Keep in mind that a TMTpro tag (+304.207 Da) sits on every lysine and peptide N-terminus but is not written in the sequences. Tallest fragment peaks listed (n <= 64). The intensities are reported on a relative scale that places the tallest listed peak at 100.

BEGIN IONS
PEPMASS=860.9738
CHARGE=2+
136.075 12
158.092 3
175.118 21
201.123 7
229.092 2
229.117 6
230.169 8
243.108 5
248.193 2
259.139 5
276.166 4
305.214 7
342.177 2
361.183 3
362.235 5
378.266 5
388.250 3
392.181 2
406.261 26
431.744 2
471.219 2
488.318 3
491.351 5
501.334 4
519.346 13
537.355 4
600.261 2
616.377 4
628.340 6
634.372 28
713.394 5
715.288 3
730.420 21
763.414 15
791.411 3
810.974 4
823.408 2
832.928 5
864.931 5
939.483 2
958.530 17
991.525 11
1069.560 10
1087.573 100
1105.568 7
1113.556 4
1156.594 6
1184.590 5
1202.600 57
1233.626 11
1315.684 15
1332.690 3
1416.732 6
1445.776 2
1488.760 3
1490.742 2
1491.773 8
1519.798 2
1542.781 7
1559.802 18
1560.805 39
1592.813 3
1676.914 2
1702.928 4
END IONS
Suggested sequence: TIN(deam)EVENQVLTR
Probability: 99%
Mods: deamidation on N3
Chemical formula: C67[13C]7H126N18[15N]2O26
Calculated monoisotopic mass: 1719.9328 Da
Cleavages seen: 10 of 11
From protein: Alpha-actinin-3 (Actn3, O88990)
Species: Mus musculus
Measured neutral mass: 1719.933 Da
Marked peaks:
- y1, 175.118
- y2, 276.166
- y4, 488.318
- y5, 616.377
- y6, 730.420
- y8, 958.530
- y9, 1087.573
- y10, 1202.600
- y11, 1315.684
- b1, 406.261
- b2, 519.346
- b3, 634.372
- b4, 763.414
- b6, 991.525
- b7, 1105.568
- b8, 1233.626
- b9, 1332.690
- b10, 1445.776
- y1-NH3, 158.092
- y2-NH3, 259.139
- y6-NH3, 713.394
- y9-H2O, 1069.560
- y10-H2O, 1184.590
- b2-H2O, 501.334
- a1, 378.266
- a2, 491.351
- int(IN(deam)-CO), 201.123
- int(IN(deam)), 229.117
- int(NQ), 243.108
- int(NQV), 342.177
- int(VENQ), 471.219
- tag ion, 305.214

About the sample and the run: Sample species: Mus musculus. Conditions of this sample: strain: C57BL/6J; genotype: wild type; mixed in run: ages 6, 15, 24 and 30 months. Protein cleavage by trypsin. Mass spectrometer: Orbitrap Fusion Lumos.